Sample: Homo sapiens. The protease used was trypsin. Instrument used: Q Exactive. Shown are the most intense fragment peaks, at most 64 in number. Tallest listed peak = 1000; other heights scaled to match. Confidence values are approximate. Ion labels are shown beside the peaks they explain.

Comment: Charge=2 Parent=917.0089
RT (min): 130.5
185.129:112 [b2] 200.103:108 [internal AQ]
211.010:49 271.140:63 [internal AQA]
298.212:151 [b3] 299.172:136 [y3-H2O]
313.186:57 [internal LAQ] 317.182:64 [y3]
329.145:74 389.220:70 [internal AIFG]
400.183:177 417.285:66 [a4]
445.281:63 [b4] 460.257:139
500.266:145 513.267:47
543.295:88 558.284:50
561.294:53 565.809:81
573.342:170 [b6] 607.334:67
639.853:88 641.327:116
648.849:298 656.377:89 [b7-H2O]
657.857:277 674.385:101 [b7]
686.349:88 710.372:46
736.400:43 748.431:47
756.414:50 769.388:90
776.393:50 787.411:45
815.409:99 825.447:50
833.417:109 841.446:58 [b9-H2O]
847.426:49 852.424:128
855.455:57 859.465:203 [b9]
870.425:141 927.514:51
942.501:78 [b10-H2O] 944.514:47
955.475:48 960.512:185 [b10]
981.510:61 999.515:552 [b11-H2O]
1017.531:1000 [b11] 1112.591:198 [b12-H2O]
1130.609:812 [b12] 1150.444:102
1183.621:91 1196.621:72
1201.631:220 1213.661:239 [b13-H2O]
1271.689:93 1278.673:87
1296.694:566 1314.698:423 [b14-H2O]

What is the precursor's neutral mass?
It is 1832.003 Da, since (m/z − 1.00728) × 2 gives that value.

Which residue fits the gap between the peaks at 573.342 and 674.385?
The gap amounts to 101.043; the matching residue is threonine (T) at residue mass 101.048.

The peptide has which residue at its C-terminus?
V, valine.

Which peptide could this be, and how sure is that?
IAIFGATGQTGLTTLAQAV
Reliability: very high, 99%
Not ruled out: none

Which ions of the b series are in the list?
b2, b3, b4, b6, b7, b9, b10, b11 and b12.